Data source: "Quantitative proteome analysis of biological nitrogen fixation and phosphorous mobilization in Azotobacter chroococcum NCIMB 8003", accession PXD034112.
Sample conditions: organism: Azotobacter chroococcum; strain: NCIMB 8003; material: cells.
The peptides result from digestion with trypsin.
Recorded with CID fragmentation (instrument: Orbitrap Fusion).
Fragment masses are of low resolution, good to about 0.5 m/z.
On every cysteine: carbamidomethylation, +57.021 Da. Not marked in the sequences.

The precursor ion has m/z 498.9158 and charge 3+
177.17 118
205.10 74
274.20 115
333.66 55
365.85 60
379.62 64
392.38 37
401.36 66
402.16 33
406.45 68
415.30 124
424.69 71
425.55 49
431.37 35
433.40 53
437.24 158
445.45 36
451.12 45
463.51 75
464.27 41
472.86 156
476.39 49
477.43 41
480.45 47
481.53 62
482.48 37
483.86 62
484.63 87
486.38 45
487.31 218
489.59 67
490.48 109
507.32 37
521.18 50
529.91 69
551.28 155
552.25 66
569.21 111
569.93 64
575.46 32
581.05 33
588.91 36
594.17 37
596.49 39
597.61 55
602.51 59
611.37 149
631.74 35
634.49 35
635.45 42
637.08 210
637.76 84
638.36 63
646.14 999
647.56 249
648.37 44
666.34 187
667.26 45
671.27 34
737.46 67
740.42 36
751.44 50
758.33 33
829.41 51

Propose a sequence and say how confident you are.
GFFRYSADNYVR (99%)

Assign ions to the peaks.
274.20 is y2 +VR; 437.24 is y3 +Y; 551.28 is y4 +N; 666.34 is y5 +D; 737.46 is y6 +A; 646.14 is y10++; 205.10 is b2 +GF; 671.27 is b5 +FRY; 758.33 is b6 +S; 829.41 is b7 +A; 415.30 is b7++; 472.86 is b8++ +D; 611.37 is b10++ +NY; 177.17 is a2; 552.25 is y4 isotope; 667.26 is y5 isotope

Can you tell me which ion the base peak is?
m/z 646.14 represents y10++, namely the last 10 residues (FRYSADNYVR), charge 2+.

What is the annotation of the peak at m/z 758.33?
m/z 758.33 represents b6, namely the first 6 residues (GFFRYS), charge 1+.